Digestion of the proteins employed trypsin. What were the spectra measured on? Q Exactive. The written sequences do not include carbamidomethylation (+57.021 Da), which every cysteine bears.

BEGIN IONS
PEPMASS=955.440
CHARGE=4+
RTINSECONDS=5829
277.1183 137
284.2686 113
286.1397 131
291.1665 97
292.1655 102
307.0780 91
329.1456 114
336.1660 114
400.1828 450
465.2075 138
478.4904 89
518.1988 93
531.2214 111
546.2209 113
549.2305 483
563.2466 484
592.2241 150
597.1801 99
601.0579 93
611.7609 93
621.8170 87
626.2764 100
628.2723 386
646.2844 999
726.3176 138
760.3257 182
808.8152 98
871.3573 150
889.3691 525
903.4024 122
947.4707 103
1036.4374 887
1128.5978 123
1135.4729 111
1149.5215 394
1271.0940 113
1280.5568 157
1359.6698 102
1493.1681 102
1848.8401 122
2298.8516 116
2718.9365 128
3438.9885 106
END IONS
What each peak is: 549.23 is y4; 646.28 is y5 +P; 760.33 is y6 +N; 889.37 is y7 +E; 1036.44 is y8 +F; 1149.52 is y9 +I; 1280.56 is y10 +M; 286.14 is b3 +DVA; 400.18 is b4 +N; 563.25 is b5 +Y; 531.22 is y4-H2O; 628.27 is y5-H2O; 871.36 is y7-H2O; 546.22 is b5-NH3; 277.12 is internal-FE; 292.17 is internal-YK; 329.15 is internal-QEA; 336.17 is internal-PHT; 465.21 is internal-PHTE
First choice: DVANYKPQMDELEVVHQDVQEAMIFENPHTEY [fairly high, 90%]
Molecular formula: C167H248N42O57S2
Share of listed intensity explained: 70%
Backbone bonds with an ion: 10 of 31
Neutral mass: 3817.731 Da
Peptide ends: one end was not made by the enzyme
Order not fixed by the main ion series: D1-A3, K6-A22, H29-Y32